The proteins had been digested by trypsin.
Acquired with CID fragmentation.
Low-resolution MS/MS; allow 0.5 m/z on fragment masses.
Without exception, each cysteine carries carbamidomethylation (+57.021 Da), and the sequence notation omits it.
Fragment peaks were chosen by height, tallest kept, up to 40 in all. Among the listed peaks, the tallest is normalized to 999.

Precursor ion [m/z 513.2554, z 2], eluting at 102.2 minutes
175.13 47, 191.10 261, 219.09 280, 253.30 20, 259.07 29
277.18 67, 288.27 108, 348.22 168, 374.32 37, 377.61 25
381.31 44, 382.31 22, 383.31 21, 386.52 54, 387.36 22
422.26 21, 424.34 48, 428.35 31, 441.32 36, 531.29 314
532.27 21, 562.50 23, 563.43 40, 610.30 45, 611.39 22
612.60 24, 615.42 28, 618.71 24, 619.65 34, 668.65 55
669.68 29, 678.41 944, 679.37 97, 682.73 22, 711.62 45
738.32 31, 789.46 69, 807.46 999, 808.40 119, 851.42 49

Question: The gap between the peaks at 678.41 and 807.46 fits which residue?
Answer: Peak-to-peak difference 129.05; matches glutamate (E), residue mass 129.04.

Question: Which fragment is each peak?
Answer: 175.13: y1 +R, 288.27: y2 +L, 531.29: y4 +DQ, 678.41: y5 +F, 807.46: y6 +E, 219.09: b2 +AF, 348.22: b3 +E, 610.30: b5 +FD, 738.32: b6 +Q, 851.42: b7 +L, 789.46: y6-H2O, 191.10: a2, 532.27: y4 M+1, 611.39: b5 M+1, 679.37: y5 M+1, 808.40: y6 M+1

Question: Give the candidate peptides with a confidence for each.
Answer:
  AFEFDQLR | 0.99

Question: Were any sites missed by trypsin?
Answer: Zero.

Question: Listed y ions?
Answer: y1, y2, y4, y5 and y6.

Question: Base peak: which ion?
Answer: Peak at m/z 807.46, assigned y6: the last 6 residues (EFDQLR), charge 1+.

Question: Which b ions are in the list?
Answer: b2, b3, b5, b6 and b7.